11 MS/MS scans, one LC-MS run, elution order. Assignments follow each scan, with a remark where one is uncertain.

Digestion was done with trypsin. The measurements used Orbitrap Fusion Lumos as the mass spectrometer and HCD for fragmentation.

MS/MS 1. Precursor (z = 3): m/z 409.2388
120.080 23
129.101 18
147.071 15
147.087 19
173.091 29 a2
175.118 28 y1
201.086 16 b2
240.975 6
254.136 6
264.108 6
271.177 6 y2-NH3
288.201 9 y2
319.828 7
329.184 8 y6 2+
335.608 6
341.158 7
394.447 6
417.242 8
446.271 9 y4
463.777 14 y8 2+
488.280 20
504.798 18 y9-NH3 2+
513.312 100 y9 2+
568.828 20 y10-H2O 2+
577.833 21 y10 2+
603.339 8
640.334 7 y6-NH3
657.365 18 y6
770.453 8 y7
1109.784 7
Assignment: AEVRLPNGTIR (99%)
Modifications: none
Error: +0.6 ppm
Cleavages seen: 8 of 10
Neutral mass: 1224.695 Da

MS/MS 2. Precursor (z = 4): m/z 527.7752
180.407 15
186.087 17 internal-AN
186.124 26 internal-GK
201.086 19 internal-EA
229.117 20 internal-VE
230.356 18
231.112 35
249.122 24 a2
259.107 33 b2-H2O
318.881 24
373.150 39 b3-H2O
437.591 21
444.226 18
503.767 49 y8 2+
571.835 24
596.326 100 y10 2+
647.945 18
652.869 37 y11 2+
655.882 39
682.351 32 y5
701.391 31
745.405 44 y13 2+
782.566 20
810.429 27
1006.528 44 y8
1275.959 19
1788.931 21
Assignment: EFNVEANIGKPQVSYREK (90%)
Modifications: none
Error: +0.9 ppm
Cleavages seen: 5 of 17
Neutral mass: 2107.072 Da

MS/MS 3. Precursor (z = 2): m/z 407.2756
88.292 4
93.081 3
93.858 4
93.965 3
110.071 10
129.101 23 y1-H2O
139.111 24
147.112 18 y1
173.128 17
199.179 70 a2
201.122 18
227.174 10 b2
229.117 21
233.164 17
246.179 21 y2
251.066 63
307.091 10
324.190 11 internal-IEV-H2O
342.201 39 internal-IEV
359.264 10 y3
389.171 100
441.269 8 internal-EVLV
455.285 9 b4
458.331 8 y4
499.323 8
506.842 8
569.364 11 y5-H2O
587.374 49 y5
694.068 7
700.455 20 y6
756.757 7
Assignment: IIEVLVK (99%)
Modifications: none
Error: -0.6 ppm
Cleavages seen: 6 of 6
Neutral mass: 812.537 Da

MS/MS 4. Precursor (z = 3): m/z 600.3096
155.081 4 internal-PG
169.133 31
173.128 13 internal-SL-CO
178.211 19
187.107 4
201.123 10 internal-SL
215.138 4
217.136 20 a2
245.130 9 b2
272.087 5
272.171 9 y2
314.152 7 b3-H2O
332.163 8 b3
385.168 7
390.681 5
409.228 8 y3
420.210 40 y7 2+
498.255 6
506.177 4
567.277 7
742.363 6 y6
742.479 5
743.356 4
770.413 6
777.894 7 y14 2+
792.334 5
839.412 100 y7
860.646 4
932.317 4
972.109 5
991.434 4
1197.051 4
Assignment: LMSLIDSSIPGFEHPR (90%)
Modifications: none
Error: -0.8 ppm
Cleavages seen: 6 of 15
Neutral mass: 1797.907 Da

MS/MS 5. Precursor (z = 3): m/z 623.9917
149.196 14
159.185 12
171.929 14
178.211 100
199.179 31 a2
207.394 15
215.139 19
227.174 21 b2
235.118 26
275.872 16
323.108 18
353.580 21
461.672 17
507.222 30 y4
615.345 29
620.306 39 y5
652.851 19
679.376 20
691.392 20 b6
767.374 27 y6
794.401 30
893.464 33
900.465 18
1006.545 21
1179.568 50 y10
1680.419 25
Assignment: LLMPHVPTDVFIEAC[+57.0215]K (90%)
Modifications: carbamidomethylation on C15
Error: +0.2 ppm
Cleavages seen: 5 of 15
Neutral mass: 1868.953 Da

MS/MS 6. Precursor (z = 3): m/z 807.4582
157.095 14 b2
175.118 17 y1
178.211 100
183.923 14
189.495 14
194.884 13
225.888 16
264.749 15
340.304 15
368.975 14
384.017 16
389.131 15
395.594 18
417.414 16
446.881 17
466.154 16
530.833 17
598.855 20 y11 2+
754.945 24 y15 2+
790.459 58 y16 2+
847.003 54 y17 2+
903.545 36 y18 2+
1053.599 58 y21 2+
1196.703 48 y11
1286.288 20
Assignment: GVSAGDQLIAGALAPIKAGNSLQLR (90%)
Modifications: none
Error: -0.8 ppm
Cleavages seen: 8 of 24
Neutral mass: 2419.353 Da

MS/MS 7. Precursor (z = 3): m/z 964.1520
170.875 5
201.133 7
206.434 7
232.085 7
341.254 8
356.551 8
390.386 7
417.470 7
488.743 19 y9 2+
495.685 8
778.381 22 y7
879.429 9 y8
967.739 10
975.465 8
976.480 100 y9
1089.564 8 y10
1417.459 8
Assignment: SLGVDLIDVSSGGTSVNAEIPTGPGYQTR (60%)
Neutral mass: 2889.434 Da

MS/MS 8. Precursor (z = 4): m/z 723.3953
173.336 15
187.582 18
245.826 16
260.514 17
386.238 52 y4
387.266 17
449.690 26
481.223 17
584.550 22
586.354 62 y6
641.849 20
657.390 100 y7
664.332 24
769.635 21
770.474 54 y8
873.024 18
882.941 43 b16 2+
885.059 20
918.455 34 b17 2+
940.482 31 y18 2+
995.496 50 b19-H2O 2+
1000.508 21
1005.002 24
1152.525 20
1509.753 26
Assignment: AIAEKIEAGKAYNFEEAATLLASLPAAK (90%)
Modifications: none
Error: +1.1 ppm
Cleavages seen: 7 of 27
Neutral mass: 2889.552 Da

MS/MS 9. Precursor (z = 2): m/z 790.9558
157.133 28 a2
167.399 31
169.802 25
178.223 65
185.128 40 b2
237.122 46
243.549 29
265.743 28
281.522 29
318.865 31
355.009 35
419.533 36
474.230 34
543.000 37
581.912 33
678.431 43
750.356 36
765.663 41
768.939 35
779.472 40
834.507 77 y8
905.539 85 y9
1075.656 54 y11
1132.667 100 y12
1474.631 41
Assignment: ALTYGGLAALGVLAYK (90%)
Modifications: none
Error: -0.2 ppm
Cleavages seen: 5 of 15
Neutral mass: 1579.897 Da

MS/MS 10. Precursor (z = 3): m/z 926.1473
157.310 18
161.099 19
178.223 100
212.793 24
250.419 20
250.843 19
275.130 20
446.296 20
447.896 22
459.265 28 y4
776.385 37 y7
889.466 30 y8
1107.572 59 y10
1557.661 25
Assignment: ANPDYFAGKPAVDPLIFAITTDANVR (60%)
Neutral mass: 2775.420 Da

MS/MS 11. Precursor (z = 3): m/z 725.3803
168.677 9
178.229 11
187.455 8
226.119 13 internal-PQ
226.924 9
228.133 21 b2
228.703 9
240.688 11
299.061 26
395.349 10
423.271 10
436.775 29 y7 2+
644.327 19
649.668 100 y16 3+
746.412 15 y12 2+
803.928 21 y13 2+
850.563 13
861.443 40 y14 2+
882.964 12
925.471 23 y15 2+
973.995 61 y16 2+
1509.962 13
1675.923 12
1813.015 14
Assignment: LNPQDDLDYLDIPAFLRR (90%)
Modifications: none
Error: +1.1 ppm
Cleavages seen: 6 of 17
Neutral mass: 2173.119 Da